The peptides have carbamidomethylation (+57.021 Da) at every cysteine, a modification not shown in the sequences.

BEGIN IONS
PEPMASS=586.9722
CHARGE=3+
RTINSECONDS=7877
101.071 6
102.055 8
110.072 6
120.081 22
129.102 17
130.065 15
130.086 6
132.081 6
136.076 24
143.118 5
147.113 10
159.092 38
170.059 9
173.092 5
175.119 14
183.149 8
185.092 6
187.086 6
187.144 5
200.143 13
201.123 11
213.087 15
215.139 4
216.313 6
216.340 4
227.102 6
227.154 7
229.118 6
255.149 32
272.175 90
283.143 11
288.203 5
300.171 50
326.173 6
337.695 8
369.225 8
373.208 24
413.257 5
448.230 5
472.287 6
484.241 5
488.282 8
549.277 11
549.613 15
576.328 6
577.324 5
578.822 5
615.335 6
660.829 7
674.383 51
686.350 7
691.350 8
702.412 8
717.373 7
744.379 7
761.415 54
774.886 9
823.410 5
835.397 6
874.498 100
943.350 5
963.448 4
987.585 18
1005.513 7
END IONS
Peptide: IPDLTDVNSIDKWSR
Conf.: 90%
Error: -0.0 ppm
Explained intensity: 16%
Bonds covered: 9 of 14
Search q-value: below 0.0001
From protein: Gamma-aminobutyric acid receptor subunit beta-1 (GABRB1, P18505)
Protein positions: 440-454
Peak annotations:
159.092,imm W
175.119,y1
183.149,a2
326.173,b3
448.230,y3
549.277,y14(3+)
549.613,y14(3+)+i
576.328,y4
660.829,y11(2+)
691.350,y5
717.373,y12(2+)
774.886,y13(2+)
823.410,y14(2+)
1005.513,y8
Likely interfering peptide: WLLSPSTTLR (2+), giving y2 288.203, b2 300.171, b3 413.257, y6 674.383, y7 761.415, y8 874.498, y9 987.585

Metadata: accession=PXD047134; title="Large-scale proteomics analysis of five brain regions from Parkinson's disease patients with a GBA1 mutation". Taxonomy: Homo sapiens. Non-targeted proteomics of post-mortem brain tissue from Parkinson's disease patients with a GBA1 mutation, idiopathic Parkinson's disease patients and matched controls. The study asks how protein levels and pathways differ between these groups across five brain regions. Sample conditions: material: brain tissue; clinical group: idiopathic Parkinson's disease. The sample was digested using trypsin. Spectra were recorded on Q Exactive HF using HCD fragmentation.